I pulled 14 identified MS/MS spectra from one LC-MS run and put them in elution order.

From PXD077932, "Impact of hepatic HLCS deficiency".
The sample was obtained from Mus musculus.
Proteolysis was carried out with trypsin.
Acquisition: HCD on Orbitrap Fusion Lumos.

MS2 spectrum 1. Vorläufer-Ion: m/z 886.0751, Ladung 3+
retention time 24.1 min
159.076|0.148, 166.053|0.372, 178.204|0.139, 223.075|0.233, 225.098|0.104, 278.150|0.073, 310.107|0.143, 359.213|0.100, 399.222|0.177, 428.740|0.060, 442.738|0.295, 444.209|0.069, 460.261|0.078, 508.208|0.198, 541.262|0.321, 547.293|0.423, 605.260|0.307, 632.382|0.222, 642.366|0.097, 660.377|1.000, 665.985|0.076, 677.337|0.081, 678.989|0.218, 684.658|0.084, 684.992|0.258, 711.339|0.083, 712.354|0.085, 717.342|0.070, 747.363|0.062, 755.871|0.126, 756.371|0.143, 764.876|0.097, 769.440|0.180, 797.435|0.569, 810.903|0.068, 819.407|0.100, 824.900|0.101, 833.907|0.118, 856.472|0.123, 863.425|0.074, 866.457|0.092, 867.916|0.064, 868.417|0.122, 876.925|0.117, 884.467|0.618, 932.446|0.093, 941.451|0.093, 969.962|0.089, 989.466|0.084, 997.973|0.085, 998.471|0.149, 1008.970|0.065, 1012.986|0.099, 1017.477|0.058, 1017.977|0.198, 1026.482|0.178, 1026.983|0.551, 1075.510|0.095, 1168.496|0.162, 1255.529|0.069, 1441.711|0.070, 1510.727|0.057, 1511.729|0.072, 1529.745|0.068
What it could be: {"[+229.1629]-ETSLHSPSNTSASHSQGGGPPTSGM[+15.9949]": "99%"}
Marked peaks: y2-CH4SO (159.08), y1 (166.05), y2 (223.08), int HS (225.10), y3 (310.11), b1 (359.21), b5++ (399.22), b6++ (442.74), y5-CH4SO (444.21), b2 (460.26), y5 (508.21), y6-CH4SO (541.26), b3 (547.29), y6 (605.26), a4 (632.38), b4-H2O (642.37), b4 (660.38), b12-H2O++ (712.35), b13-H2O++ (755.87), b13-H2O++ 13C (756.37), b13++ (764.88), a5 (769.44), b5 (797.44), a6 (856.47), b6-H2O (866.46), b15-H2O++ (867.92), b15-NH3++ (868.42), b15++ (876.93), b6 (884.47), b16-NH3++ (932.45), b18-NH3++ (989.47), b18++ (997.97), b18++ 13C (998.47), b19-H2O++ (1017.48), b19-NH3++ (1017.98), b19++ (1026.48), b12 (1441.71), b13-H2O (1510.73), b13-NH3 (1511.73)

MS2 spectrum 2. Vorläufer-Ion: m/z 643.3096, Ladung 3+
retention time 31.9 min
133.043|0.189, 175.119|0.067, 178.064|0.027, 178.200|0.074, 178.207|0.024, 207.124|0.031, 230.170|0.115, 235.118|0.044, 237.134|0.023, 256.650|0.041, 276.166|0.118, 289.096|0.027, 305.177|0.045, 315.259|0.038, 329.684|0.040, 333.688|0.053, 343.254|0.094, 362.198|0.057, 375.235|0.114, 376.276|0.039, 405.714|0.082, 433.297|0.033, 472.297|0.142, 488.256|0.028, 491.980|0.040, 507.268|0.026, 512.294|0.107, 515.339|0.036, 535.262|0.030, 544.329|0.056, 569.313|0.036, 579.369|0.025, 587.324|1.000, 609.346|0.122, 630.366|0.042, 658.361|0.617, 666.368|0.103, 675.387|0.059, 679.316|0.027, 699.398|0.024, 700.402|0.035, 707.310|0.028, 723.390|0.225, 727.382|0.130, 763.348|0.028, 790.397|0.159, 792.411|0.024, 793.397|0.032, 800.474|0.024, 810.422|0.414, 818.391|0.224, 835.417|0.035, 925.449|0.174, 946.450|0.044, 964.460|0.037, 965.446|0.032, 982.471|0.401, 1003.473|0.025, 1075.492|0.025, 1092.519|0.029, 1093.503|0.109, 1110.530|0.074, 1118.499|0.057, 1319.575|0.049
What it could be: {"[+229.1629]-LEDAC[+57.0215]QGDSGGPHVTR": "99%"}
Marked peaks: imm C(cam) (133.04), y1 (175.12), int PH-CO (207.12), whole tag (230.17), int PH (235.12), int HV (237.13), y4++ (256.65), y2 (276.17), int C[+57.0215]Q (289.10), y5++ (305.18), a1 (315.26), y6++ (333.69), b1 (343.25), y7++ (362.20), y3 (375.24), y8++ (405.71), b2 (472.30), y4 (512.29), b3-H2O (569.31), b3 (587.32), y5 (609.35), a4 (630.37), b4 (658.36), y6 (666.37), y7 (723.39), a5 (790.40), y8-H2O (792.41), y8-NH3 (793.40), y8 (810.42), b5 (818.39), y9 (925.45), b6 (946.45), y10-H2O (964.46), y10-NH3 (965.45), y10 (982.47), b7 (1003.47), y11-H2O (1092.52), y11-NH3 (1093.50), y11 (1110.53), b8 (1118.50), b11 (1319.58)

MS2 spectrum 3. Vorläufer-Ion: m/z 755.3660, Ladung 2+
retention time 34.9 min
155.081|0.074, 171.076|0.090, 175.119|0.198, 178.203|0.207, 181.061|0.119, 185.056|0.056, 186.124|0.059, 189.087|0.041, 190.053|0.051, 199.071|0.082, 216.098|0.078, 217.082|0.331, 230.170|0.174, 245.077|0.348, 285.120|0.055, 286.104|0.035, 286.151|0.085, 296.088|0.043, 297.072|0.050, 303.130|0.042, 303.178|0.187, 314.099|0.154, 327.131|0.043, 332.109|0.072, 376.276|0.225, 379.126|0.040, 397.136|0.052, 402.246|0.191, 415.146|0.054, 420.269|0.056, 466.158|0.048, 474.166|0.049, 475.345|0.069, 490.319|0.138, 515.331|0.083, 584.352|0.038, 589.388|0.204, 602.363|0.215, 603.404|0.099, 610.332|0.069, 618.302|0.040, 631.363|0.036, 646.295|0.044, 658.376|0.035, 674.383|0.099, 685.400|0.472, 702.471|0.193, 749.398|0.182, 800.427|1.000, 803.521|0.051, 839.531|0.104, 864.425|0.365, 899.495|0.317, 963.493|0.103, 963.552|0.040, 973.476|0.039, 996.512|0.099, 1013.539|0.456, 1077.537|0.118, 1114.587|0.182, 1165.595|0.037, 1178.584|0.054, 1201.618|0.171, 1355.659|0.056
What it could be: {"[+42.0106]-M[+15.9949]DNQC[+57.0215]TVQVK[+229.1629]": "90%"}
Marked peaks: b1 (190.05), whole tag (230.17), y1 (376.28), y2 (475.35), y3 (603.40), y4 (702.47), y5 (803.52), y6 (963.55)

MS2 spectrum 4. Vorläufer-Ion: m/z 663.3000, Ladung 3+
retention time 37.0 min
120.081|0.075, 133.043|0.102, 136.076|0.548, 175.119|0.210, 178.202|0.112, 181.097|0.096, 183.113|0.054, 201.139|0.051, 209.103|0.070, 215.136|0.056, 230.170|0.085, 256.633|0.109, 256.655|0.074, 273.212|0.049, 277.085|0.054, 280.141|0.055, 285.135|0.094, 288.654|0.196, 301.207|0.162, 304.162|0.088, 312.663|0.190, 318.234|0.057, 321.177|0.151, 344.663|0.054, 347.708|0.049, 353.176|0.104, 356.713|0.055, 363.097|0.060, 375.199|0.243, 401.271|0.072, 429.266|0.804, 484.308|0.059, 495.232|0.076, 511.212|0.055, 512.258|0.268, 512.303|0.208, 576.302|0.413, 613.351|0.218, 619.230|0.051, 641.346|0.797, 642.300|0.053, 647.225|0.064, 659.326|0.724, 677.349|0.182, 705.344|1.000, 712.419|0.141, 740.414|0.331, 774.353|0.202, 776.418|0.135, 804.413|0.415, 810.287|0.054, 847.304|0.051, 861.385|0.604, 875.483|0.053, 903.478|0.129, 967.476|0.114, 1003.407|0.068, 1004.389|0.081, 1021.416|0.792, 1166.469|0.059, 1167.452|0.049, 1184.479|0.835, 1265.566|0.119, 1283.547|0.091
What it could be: {"[+229.1629]-AQM[+15.9949]EVYC[+57.0215]SDFHAER": "99%"}
Marked peaks: imm F (120.08), imm C(cam) (133.04), imm Y (136.08), y1 (175.12), int HA (209.10), whole tag (230.17), y4++ (256.63), a1 (273.21), int M[+15.9949]E (277.09), int FH (285.14), b1 (301.21), y2 (304.16), int C[+57.0215]SD (363.10), y3 (375.20), a2 (401.27), b2 (429.27), y4-NH3 (495.23), y8++ (511.21), y4 (512.26), b3-CH4SO (512.30), b3 (576.30), b4-CH4SO (641.35), y5-NH3 (642.30), y5 (659.33), a4 (677.35), b4 (705.34), b5-CH4SO (740.41), y6 (774.35), a5 (776.42), b5 (804.41), y7 (861.39), b6-CH4SO (903.48), b6 (967.48), y8-H2O (1003.41), y8-NH3 (1004.39), y8 (1021.42), y9-H2O (1166.47), y9-NH3 (1167.45), y9 (1184.48), b9-CH4SO (1265.57), y10 (1283.55)

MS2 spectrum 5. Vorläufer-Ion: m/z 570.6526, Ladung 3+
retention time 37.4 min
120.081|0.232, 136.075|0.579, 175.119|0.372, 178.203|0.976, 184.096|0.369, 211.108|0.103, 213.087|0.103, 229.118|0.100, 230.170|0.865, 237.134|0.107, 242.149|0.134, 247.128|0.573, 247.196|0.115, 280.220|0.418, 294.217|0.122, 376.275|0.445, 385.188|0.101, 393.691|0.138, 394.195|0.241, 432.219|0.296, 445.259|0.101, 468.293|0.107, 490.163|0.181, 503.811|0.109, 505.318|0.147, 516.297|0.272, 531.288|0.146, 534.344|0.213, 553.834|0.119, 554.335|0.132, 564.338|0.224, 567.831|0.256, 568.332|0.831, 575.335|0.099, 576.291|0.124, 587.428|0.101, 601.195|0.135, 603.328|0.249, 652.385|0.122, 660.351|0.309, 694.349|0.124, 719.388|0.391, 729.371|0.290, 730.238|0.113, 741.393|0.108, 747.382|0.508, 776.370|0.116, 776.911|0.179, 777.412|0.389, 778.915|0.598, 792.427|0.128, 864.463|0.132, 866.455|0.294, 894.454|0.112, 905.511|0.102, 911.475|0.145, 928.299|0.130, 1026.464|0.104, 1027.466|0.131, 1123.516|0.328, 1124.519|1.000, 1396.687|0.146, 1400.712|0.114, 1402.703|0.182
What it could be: {"[+229.1629]-K[+229.1629]PSYAEIC[+57.0215]QR": "90%"}
Marked peaks: imm Y (136.08), y1 (175.12), whole tag (230.17), b1++ (294.22), b6++ (567.83), y4 (576.29), b1 (587.43), y6 (776.37), y8 (1026.46), y8 13C (1027.47), y9 (1123.52)

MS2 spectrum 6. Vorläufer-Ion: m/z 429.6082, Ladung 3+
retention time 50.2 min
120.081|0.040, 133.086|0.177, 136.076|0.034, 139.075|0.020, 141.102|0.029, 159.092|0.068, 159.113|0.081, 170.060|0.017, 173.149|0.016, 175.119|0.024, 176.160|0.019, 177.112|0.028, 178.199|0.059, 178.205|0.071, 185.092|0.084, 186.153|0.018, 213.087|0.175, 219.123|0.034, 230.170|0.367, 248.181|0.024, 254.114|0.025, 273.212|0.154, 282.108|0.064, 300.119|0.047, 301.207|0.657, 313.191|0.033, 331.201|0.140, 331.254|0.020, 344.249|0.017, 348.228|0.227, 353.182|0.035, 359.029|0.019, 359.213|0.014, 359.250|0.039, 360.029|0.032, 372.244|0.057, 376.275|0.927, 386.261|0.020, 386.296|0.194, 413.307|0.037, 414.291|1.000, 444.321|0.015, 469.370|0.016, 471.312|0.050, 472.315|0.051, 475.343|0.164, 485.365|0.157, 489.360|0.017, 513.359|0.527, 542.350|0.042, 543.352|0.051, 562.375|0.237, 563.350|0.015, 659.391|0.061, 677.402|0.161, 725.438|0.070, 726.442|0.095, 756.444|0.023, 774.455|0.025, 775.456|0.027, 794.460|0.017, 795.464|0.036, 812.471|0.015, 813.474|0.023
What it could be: {"[+229.1629]-ALVPDSVK[+229.1629]": "99%"}
Marked peaks: int PD-CO (185.09), int PD (213.09), whole tag (230.17), a1 (273.21), int PDS-H2O (282.11), int PDS (300.12), b1 (301.21), y1-NH3 (359.25), y1 (376.28), a2 (386.30), b2 (414.29), y2 (475.34), a3 (485.37), b3 (513.36), y3 (562.38), y4-H2O (659.39), y4 (677.40), b5 (725.44), y5-H2O (756.44), y5 (774.46), b6-H2O (794.46), b6 (812.47)

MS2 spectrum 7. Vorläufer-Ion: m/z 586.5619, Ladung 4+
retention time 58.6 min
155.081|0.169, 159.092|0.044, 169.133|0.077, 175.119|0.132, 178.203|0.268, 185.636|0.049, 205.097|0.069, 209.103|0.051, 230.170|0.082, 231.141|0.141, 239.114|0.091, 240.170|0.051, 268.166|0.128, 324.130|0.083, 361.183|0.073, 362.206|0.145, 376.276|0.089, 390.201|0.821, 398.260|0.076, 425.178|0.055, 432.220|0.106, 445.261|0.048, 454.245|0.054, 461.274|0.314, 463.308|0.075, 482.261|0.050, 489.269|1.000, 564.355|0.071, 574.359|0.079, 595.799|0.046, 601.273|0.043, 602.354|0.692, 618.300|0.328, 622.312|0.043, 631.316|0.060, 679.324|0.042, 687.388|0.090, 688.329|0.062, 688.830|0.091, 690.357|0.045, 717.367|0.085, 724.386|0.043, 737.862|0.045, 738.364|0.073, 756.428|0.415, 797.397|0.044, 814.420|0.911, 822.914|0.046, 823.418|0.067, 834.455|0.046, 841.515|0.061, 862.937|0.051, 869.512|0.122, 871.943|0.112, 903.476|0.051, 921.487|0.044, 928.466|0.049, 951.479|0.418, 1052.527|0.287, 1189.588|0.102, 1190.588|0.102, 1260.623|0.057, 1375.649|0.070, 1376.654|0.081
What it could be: {"[+229.1629]-C[+57.0215]VLPGLVDAHTHPVWAGER": "99%"}
Marked peaks: int PG (155.08), imm W (159.09), y1 (175.12), int AH (209.10), whole tag (230.17), int HT (239.11), int LPG (268.17), int DAH (324.13), y3 (361.18), a1 (362.21), b1 (390.20), int DAHT (425.18), y4 (432.22), int PVWA (454.25), a2 (461.27), int PGLVD (482.26), b2 (489.27), a3 (574.36), y5-NH3 (601.27), b3 (602.35), y5 (618.30), y12-H2O++ (679.32), y12++ (688.33), y12++ 13C (688.83), y6 (717.37), y13++ (737.86), y13++ 13C (738.36), b5 (756.43), y7-NH3 (797.40), y7 (814.42), y15++ (822.91), y15++ 13C (823.42), a6 (841.52), y16-NH3++ (862.94), b6 (869.51), y8 (951.48), y9 (1052.53), y10 (1189.59), y10 13C (1190.59), y11 (1260.62), y12 (1375.65), y12 13C (1376.65)

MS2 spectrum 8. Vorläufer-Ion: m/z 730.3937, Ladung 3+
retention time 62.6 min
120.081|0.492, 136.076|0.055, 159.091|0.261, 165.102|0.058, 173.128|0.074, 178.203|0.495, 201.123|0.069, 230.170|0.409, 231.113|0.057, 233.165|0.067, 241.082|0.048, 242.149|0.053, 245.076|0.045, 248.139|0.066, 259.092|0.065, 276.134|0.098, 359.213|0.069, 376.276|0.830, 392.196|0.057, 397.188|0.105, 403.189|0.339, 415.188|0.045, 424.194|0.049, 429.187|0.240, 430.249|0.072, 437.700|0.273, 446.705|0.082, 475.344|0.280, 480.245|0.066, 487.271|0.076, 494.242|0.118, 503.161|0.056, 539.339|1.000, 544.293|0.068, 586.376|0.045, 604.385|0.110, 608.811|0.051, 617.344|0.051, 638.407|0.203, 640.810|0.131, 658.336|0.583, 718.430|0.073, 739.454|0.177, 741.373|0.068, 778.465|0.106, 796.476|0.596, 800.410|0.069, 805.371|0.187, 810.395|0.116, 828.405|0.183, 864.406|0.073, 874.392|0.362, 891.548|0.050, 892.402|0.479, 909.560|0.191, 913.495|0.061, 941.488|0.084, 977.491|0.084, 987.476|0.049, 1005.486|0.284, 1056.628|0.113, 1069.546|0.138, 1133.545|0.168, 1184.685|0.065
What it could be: {"[+229.1629]-EAGGNM[+15.9949]SIQFLGTVYK[+229.1629]": "99%"}
Marked peaks: imm F (120.08), imm Y (136.08), int SI-CO (173.13), int SI (201.12), whole tag (230.17), int IQ (242.15), int QF-CO (248.14), int QF (276.13), b1 (359.21), y1 (376.28), b2 (430.25), b3 (487.27), y2 (539.34), b4 (544.29), y3 (638.41), b5 (658.34), y4 (739.45), b6-CH4SO (741.37), y5-H2O (778.47), y5 (796.48), b6 (805.37), b7-CH4SO (828.41), a7 (864.41), b7-H2O (874.39), y6-H2O (891.55), b7 (892.40), y6 (909.56), b8-CH4SO (941.49), a8 (977.49), b8-H2O (987.48), b8 (1005.49), y7 (1056.63), b9-CH4SO (1069.55), b9 (1133.55), y8 (1184.69)

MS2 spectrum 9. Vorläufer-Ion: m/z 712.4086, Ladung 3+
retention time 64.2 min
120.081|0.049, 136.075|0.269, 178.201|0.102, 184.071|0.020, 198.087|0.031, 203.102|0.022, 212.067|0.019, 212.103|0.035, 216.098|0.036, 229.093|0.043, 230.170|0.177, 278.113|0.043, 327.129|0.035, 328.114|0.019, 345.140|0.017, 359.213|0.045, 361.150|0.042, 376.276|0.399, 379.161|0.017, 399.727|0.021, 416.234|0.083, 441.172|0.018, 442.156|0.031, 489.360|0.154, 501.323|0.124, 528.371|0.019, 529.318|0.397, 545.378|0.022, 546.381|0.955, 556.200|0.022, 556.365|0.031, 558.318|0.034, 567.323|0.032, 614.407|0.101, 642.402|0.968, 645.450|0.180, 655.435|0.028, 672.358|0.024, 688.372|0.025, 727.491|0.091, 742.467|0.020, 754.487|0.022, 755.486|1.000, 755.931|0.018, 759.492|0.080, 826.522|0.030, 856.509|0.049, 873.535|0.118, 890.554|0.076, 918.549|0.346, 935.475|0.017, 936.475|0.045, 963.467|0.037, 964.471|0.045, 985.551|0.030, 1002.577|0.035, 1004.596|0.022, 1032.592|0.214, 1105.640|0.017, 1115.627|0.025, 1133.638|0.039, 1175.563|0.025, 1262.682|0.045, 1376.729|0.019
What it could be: {"[+229.1629]-EGLLLYNTENNVGLK[+229.1629]": "99%"}
Marked peaks: imm Y (136.08), int NT-H2O (198.09), int NT (216.10), int NN (229.09), whole tag (230.17), int YN (278.11), int NTE-H2O (327.13), int NTE (345.14), b1 (359.21), int YNT-H2O (361.15), y1 (376.28), int YNT (379.16), b2 (416.23), y2 (489.36), a3 (501.32), y3-H2O (528.37), b3 (529.32), y3 (546.38), a4 (614.41), b4 (642.40), y4 (645.45), a5 (727.49), y5-NH3 (742.47), b5 (755.49), y5 (759.49), y6-NH3 (856.51), y6 (873.54), a6 (890.55), b6 (918.55), y7-NH3 (985.55), y7 (1002.58), a7 (1004.60), b7 (1032.59), a8 (1105.64), b8-H2O (1115.63), b8 (1133.64), b9 (1262.68), b10 (1376.73)

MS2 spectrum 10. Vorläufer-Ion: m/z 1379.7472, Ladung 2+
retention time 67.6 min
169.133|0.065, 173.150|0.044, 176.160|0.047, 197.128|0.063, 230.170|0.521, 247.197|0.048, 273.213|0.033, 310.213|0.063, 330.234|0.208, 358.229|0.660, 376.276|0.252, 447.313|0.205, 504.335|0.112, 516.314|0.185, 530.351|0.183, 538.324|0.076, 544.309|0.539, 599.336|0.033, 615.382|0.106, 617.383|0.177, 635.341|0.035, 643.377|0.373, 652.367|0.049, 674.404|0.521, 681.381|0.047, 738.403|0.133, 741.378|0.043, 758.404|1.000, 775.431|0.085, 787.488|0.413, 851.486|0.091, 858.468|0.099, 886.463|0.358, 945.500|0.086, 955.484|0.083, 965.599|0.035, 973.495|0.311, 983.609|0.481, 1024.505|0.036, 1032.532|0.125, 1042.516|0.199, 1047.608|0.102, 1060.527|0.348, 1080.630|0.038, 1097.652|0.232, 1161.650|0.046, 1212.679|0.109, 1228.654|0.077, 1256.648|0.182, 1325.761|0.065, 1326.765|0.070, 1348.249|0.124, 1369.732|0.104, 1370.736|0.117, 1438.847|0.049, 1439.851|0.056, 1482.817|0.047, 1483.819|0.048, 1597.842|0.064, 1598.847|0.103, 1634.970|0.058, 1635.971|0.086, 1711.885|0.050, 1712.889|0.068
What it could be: {"[+229.1629]-QWVDQSSPVLLDNPVLGSM[+15.9949]AK[+229.1629]": "99%"}
Marked peaks: int PV-CO (169.13), int PV (197.13), whole tag (230.17), int PVL (310.21), a1 (330.23), b1 (358.23), y1 (376.28), y2 (447.31), a2 (516.31), y3-CH4SO (530.35), int PVLLD (538.32), b2 (544.31), a3 (615.38), y4-CH4SO (617.38), b3 (643.38), int PVLLDN (652.37), y5-CH4SO (674.40), y4 (681.38), y5 (738.40), b4-NH3 (741.38), b4 (758.40), y6-CH4SO (787.49), y6 (851.49), a5 (858.47), b5 (886.46), a6 (945.50), b6-H2O (955.48), b6 (973.50), y8-CH4SO (983.61), a7 (1032.53), b7-H2O (1042.52), y8 (1047.61), b7 (1060.53), y9-CH4SO (1097.65), y9 (1161.65), y10-CH4SO (1212.68), a9 (1228.65), b9 (1256.65), y11-CH4SO (1325.76), y11-CH4SO 13C (1326.77), b10 (1369.73), prec-H2O++ (1370.74), y12-CH4SO (1438.85), y12-CH4SO 13C (1439.85), b11 (1482.82), b11 13C (1483.82), b12 (1597.84), b12 13C (1598.85), y14-CH4SO (1634.97), y14-CH4SO 13C (1635.97), b13 (1711.89), b13 13C (1712.89)

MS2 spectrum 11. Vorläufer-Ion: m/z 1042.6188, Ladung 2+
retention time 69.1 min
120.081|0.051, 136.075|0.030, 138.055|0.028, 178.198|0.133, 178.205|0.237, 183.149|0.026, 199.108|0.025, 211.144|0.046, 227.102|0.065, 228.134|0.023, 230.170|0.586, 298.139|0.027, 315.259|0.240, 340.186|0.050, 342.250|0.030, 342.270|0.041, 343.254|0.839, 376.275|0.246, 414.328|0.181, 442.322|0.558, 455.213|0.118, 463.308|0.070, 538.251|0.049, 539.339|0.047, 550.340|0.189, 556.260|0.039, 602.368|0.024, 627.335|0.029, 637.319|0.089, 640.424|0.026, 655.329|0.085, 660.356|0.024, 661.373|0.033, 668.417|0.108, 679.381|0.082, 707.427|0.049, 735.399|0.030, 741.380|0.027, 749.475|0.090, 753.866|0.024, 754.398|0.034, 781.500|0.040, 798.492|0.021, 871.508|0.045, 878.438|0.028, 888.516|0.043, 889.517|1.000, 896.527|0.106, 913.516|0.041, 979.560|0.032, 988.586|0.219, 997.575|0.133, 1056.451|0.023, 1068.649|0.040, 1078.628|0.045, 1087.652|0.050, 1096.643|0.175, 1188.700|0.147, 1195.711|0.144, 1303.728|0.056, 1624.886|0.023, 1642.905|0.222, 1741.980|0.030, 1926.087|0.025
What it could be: {"[+229.1629]-LVPELDTVVPLESSK[+229.1629]": "99%"}
Marked peaks: int PL-CO (183.15), int PE-CO (199.11), int PL (211.14), int PE (227.10), whole tag (230.17), a1 (315.26), int PEL (340.19), b1 (343.25), y1 (376.28), a2 (414.33), b2 (442.32), int PELD (455.21), y2 (463.31), y3 (550.34), int PELDT (556.26), a4 (640.42), int PELDTV (655.33), y4-H2O (661.37), b4 (668.42), y4 (679.38), b5 (781.50), y6 (889.52), b6 (896.53), b7-H2O (979.56), y7 (988.59), b7 (997.58), a8 (1068.65), b8-H2O (1078.63), y8 (1087.65), b8 (1096.64), y9 (1188.70), b9 (1195.71), y10 (1303.73), y13-H2O (1624.89), y13 (1642.91), y14 (1741.98)

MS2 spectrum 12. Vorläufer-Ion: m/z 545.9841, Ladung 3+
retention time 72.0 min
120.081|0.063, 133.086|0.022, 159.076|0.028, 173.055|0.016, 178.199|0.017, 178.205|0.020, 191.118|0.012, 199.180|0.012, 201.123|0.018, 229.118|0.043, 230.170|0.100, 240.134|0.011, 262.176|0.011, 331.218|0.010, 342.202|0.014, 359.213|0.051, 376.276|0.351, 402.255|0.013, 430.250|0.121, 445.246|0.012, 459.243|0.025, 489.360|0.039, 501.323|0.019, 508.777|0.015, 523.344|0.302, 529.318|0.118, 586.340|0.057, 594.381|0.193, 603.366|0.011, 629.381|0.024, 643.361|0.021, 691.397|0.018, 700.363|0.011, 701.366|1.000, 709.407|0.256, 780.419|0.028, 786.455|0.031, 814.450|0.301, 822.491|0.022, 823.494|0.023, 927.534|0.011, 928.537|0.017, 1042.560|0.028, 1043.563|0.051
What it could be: {"[+229.1629]-EAVGDLLDAFK[+229.1629]": "99%"}
Marked peaks: imm F (120.08), int GD (173.06), int DL-CO (201.12), int DL (229.12), whole tag (230.17), y2++ (262.18), a1 (331.22), int DLL (342.20), b1 (359.21), y1 (376.28), a2 (402.26), b2 (430.25), a3 (501.32), y2 (523.34), b3 (529.32), b4 (586.34), y3 (594.38), y4-H2O (691.40), b5 (701.37), y4 (709.41), a6 (786.46), b6 (814.45), y5 (822.49), y5 13C (823.49), b7 (927.53), b8 (1042.56)

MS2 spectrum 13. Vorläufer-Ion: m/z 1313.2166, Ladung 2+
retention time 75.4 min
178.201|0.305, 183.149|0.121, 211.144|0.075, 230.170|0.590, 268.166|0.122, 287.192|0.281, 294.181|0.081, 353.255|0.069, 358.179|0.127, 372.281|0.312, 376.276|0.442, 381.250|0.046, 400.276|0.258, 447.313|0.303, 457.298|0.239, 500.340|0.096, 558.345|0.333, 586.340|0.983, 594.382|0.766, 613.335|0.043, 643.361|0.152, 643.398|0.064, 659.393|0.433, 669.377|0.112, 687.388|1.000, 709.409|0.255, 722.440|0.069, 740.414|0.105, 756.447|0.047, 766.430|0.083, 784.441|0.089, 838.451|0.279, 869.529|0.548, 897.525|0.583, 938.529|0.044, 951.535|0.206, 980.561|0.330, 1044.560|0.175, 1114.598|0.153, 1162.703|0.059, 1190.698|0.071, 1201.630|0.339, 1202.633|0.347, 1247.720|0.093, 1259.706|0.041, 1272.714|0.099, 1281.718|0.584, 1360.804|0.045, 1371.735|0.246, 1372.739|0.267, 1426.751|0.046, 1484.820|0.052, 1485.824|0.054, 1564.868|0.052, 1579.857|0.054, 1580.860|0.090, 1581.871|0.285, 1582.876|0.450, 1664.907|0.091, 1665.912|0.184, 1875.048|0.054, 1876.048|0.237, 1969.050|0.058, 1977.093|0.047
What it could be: {"[+229.1629]-GIGETPIM[+15.9949]PLGISYIEDFAK[+229.1629]": "99%"}
Marked peaks: int PI-CO (183.15), int PI (211.14), whole tag (230.17), int PLG (268.17), b1 (287.19), int PIM[+15.9949] (358.18), a2 (372.28), y1 (376.28), int PLGI (381.25), b2 (400.28), y2 (447.31), b3 (457.30), a4 (558.35), b4 (586.34), y3 (594.38), a5 (659.39), b5-H2O (669.38), b5 (687.39), y4 (709.41), a6 (756.45), b6-H2O (766.43), b6 (784.44), y5 (838.45), a7 (869.53), b7 (897.53), y6 (951.54), b8-CH4SO (980.56), b8 (1044.56), y7 (1114.60), b10-CH4SO (1190.70), y8 (1201.63), y8 13C (1202.63), b11-CH4SO (1247.72), b12-CH4SO (1360.80), y10 (1371.74), y10 13C (1372.74), y11 (1484.82), y11 13C (1485.82), y12 (1581.87), y12 13C (1582.88), y13-CH4SO (1664.91), y15-CH4SO (1875.05)

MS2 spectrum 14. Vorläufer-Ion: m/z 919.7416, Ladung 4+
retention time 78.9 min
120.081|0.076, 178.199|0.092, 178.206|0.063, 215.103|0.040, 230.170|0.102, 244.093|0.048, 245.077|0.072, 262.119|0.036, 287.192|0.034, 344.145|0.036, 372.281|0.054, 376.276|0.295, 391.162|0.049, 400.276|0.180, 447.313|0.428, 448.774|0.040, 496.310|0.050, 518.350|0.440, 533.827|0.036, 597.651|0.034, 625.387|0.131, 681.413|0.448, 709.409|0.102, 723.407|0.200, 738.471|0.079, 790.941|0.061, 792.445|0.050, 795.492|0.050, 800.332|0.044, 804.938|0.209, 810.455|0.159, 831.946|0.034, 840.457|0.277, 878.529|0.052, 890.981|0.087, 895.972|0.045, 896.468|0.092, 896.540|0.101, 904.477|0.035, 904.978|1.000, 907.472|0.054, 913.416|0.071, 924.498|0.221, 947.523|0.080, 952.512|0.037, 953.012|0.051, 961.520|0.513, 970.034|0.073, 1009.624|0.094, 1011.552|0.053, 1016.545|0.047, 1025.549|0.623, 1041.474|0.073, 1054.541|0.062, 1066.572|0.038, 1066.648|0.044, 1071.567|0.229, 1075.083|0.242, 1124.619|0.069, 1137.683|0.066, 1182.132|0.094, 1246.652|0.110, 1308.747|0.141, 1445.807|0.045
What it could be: {"[+229.1629]-GLPQLGTLGAGNHYAEIQVVDEIFNEYAAK[+229.1629]": "99%"}
Marked peaks: imm F (120.08), int VD (215.10), whole tag (230.17), int NE (244.09), int DE (245.08), int FN (262.12), b1 (287.19), int VDE (344.15), a2 (372.28), y1 (376.28), int FNE (391.16), b2 (400.28), y2 (447.31), y3 (518.35), b4 (625.39), y4 (681.41), b13++ (723.41), b5 (738.47), y5-H2O (792.45), b6 (795.49), b14++ (804.94), y5 (810.46), b15-NH3++ (831.95), b15++ (840.46), b7-H2O (878.53), b16-H2O++ (895.97), b16-NH3++ (896.47), b7 (896.54), b16++ (904.98), y6-NH3 (907.47), y6 (924.50), b17-H2O++ (952.51), b17-NH3++ (953.01), b17++ (961.52), b8 (1009.62), b18-H2O++ (1016.55), b18++ (1025.55), y7-NH3 (1054.54), b19-NH3++ (1066.57), b9 (1066.65), y7 (1071.57), b19++ (1075.08), b20++ (1124.62), b10 (1137.68), b21++ (1182.13), b22++ (1246.65), b12 (1308.75), b13 (1445.81)